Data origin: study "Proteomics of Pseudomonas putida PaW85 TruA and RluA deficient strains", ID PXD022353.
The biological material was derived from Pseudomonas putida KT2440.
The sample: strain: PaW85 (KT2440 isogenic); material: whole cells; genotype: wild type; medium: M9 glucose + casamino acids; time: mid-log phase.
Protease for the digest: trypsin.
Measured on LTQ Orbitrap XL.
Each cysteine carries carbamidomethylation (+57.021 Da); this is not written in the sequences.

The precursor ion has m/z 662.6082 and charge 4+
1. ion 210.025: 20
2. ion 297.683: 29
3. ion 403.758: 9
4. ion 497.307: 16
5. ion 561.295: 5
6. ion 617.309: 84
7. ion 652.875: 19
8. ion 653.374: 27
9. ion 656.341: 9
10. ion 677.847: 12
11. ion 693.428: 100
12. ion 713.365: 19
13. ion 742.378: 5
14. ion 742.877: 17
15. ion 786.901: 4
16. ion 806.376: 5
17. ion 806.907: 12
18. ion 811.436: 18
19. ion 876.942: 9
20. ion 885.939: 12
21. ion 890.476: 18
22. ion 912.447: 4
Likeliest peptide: SAKPIPVIAGTGAN(deam)STAEAVHLTQNAK (0.55); or SAKPIPVIAGTGANSTAEAVHLTQNAK at M+1 (0.20)
Precursor neutral mass: 2646.404 Da
Matched peaks (best match): {"693.428": "b7", "297.683": "b6++", "811.436": "y7", "742.877": "y14++", "497.307": "b5", "806.907": "y16++", "885.939": "y18++", "876.942": "y18-H2O++", "403.758": "b8++", "561.295": "y5", "912.447": "y19-H2O++"}